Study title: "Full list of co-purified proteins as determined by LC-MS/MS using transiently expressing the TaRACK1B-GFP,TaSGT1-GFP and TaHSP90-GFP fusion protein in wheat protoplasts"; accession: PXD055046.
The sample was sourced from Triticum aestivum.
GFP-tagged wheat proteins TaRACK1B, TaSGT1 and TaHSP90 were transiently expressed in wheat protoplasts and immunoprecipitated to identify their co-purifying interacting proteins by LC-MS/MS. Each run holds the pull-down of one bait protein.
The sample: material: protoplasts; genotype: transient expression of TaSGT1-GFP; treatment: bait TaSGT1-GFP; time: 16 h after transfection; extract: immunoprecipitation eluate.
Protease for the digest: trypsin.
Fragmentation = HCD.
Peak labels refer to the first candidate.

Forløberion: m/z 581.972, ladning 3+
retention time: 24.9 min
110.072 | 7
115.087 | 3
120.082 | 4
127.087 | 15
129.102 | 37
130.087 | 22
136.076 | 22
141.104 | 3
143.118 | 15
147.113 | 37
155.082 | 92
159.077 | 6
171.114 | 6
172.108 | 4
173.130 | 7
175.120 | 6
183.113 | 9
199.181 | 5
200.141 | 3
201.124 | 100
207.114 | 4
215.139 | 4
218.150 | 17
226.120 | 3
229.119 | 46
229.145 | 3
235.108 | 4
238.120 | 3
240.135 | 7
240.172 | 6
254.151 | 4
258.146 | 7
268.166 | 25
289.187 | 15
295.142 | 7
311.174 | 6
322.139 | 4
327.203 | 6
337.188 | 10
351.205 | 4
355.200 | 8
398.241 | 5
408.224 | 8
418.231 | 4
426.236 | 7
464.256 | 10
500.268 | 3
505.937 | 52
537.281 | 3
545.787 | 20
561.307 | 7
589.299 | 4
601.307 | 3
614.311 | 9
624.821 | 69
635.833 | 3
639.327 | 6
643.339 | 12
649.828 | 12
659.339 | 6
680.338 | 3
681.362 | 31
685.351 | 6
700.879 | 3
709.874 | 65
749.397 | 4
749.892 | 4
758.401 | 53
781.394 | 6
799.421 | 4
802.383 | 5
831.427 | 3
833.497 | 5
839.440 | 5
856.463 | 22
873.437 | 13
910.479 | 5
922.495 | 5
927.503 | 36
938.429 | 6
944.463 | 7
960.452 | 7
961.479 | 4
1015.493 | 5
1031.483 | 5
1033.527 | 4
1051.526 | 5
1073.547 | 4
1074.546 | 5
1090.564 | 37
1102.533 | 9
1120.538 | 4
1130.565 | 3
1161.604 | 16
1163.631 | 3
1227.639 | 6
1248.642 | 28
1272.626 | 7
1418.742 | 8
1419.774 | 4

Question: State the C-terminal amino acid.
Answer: K (lysine).

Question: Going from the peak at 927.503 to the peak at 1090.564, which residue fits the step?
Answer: The peaks are 163.061 apart, matching tyrosine (Y) with residue mass 163.063.

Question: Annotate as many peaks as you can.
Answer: 147.11 y1 +K, 218.15 y2 +A, 289.19 y3 +A, 418.23 y4 +E, 643.34 y6 +PQ, 856.46 y8 +GR, 927.50 y9 +A, 464.26 y9²⁺, 1090.56 y10 +Y, 545.79 y10²⁺, 1161.60 y11 +A, 1248.64 y12 +S, 624.82 y12²⁺, 681.36 y13²⁺ +L, 1418.74 y14 +G, 709.87 y14²⁺, 758.40 y15²⁺ +P, 505.94 y15³⁺, 229.12 b2 +VE, 129.10 y1-H2O, 130.09 y1-NH3, 200.14 y2-H2O, 839.44 y8-NH3, 910.48 y9-NH3, 1073.55 y10-NH3, 749.40 y15-H2O²⁺, 749.89 y15-NH3²⁺, 201.12 a2, 127.09 int(PG-CO), 143.12 int(GL-CO), 155.08 int(PG), 159.08 int(SA), 171.11 int(GL), 207.11 int(AY-CO), 226.12 int(PQ), 235.11 int(AY), 240.14 int(GLS-H2O), 258.15 int(GLS), 268.17 int(PGL), 322.14 int(SAY), 355.20 int(PGLS), 426.24 int(PGLSA), 589.30 int(PGLSAY), 136.08 immonium Y, 1074.55 y10-NH3 iso1

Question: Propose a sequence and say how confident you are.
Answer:
#1 VEPGLSAYAGRPQEAAK (confidence 99%)